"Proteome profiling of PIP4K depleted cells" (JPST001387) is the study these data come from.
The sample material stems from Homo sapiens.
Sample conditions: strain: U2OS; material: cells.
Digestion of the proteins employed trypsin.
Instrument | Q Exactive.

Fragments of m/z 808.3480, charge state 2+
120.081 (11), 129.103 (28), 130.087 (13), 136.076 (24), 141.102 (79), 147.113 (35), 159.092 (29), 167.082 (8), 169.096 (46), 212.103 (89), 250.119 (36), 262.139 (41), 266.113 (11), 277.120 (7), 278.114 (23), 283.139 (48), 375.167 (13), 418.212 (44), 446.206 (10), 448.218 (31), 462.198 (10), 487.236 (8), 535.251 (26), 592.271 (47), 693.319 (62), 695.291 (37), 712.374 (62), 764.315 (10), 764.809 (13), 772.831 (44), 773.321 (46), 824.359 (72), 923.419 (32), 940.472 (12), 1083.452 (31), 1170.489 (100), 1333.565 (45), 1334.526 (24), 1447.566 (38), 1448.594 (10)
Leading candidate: APNYSC(cam)VMTGSWDK
Est. probability: 0.99
Modified residues: carbamidomethylation on C6; Formula: C69H102N18O23S2; Theoretical neutral mass: 1614.6807 Da; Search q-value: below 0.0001; Measured neutral mass: 1614.681 Da
Assigned peaks: 147.113 = y1, 262.139 = y2, 448.218 = y3, 535.251 = y4, 592.271 = y5, 693.319 = y6, 824.359 = y7, 923.419 = y8, 1083.452 = y9, 1170.489 = y10, 1333.565 = y11, 772.831 = y13 2+, 169.096 = b2, 283.139 = b3, 446.206 = b4, 129.103 = y1-H2O, 130.087 = y1-NH3, 764.315 = y13-NH3 2+, 266.113 = b3-NH3, 141.102 = a2, 212.103 = int(PN), 250.119 = int(NY-CO), 278.114 = int(NY), 375.167 = int(PNY), 462.198 = int(PNYS), 136.076 = imm(Y), 159.092 = imm(W)